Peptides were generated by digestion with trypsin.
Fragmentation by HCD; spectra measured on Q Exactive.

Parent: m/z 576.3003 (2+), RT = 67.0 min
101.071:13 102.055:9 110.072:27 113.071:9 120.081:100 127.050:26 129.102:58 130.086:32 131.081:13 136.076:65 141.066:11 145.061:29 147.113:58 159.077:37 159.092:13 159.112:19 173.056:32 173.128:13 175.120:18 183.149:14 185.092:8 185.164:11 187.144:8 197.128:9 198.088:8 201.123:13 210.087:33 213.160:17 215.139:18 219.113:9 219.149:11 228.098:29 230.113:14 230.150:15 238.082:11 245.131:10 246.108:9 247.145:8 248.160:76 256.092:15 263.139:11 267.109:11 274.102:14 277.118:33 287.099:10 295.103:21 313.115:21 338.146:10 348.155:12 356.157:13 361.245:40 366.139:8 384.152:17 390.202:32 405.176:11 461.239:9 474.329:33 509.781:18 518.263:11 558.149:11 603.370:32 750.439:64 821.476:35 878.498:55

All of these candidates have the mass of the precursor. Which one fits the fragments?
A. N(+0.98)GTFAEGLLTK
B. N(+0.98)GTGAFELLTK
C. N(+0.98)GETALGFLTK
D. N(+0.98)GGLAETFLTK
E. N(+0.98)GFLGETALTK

Option B: N(+0.98)GTGAFELLTK.

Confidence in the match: 99%
Fragment matches: immonium F 120.081; y2 248.160; y6 750.439; y1-H2O 129.102; y1 147.113; y8 878.498; y3 361.245; internal GT 159.077; y7 821.476; internal FE 277.118; y4 474.329; y5 603.370; b2 173.056; y1-NH3 130.086; internal FEL 390.202; a2 145.061; b4-H2O 313.115; internal LT 215.139; y10-H2O(2+) 509.781; b5-H2O 384.152; y2-H2O 230.150; b3-H2O 256.092; internal TGA 230.113; b3 274.102; internal GT-CO 131.081; internal AFE 348.155; internal GT-H2O 141.066; internal GAFE 405.176; a3 246.108; internal LT-H2O 197.128; internal AF 219.113; internal AFEL 461.239; immonium E 102.055; internal LT-CO 187.144